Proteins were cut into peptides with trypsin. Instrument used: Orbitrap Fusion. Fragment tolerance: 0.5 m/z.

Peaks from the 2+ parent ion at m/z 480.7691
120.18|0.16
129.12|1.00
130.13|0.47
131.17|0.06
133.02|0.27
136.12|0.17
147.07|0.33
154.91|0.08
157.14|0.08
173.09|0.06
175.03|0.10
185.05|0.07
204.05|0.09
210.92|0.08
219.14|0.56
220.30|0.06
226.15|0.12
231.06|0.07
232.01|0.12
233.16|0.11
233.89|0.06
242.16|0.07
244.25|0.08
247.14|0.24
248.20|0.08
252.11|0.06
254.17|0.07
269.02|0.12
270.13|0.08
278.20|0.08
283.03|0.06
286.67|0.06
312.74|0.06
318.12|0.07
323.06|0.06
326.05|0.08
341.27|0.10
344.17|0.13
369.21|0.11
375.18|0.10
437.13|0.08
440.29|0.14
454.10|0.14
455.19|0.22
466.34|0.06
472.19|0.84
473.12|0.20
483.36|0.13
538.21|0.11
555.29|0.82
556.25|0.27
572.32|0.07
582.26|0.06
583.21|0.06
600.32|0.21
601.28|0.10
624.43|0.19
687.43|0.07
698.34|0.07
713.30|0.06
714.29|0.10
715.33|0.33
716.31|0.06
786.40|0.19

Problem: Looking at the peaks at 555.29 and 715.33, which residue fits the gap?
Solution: Spacing 160.04 -> cysteine (C) with carbamidomethylation, residue mass 160.03.

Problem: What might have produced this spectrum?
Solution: RLVADC[Carbamidomethyl]VK
Match probability: 99%
Close rivals: nothing close

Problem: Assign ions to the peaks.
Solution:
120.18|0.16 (none)
129.12|1.00 (a1)
130.13|0.47 (none)
131.17|0.06 (none)
133.02|0.27 (none)
136.12|0.17 (none)
147.07|0.33 (y1)
154.91|0.08 (none)
157.14|0.08 (none)
173.09|0.06 (none)
175.03|0.10 (none)
185.05|0.07 (none)
204.05|0.09 (none)
210.92|0.08 (none)
219.14|0.56 (none)
220.30|0.06 (none)
226.15|0.12 (none)
231.06|0.07 (none)
232.01|0.12 (none)
233.16|0.11 (none)
233.89|0.06 (none)
242.16|0.07 (a2)
244.25|0.08 (none)
247.14|0.24 (none)
248.20|0.08 (none)
252.11|0.06 (b2-H2O)
254.17|0.07 (none)
269.02|0.12 (none)
270.13|0.08 (none)
278.20|0.08 (none)
283.03|0.06 (none)
286.67|0.06 (none)
312.74|0.06 (none)
318.12|0.07 (none)
323.06|0.06 (none)
326.05|0.08 (none)
341.27|0.10 (a3)
344.17|0.13 (none)
369.21|0.11 (b3)
375.18|0.10 (none)
437.13|0.08 (none)
440.29|0.14 (b4)
454.10|0.14 (none)
455.19|0.22 (none)
466.34|0.06 (none)
472.19|0.84 (none)
473.12|0.20 (none)
483.36|0.13 (none)
538.21|0.11 (b5-NH3)
555.29|0.82 (b5)
556.25|0.27 (b5 iso1)
572.32|0.07 (none)
582.26|0.06 (none)
583.21|0.06 (none)
600.32|0.21 (none)
601.28|0.10 (none)
624.43|0.19 (none)
687.43|0.07 (none)
698.34|0.07 (b6-NH3)
713.30|0.06 (none)
714.29|0.10 (none)
715.33|0.33 (b6)
716.31|0.06 (b6 iso1)
786.40|0.19 (y7-H2O or a7)

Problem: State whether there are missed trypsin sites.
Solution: Missed after R1; count 1.

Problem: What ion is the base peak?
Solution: The peak at m/z 129.12 is assigned to a1, which represents the first residue (R), charge 1+, minus CO.

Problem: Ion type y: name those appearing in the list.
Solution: y1.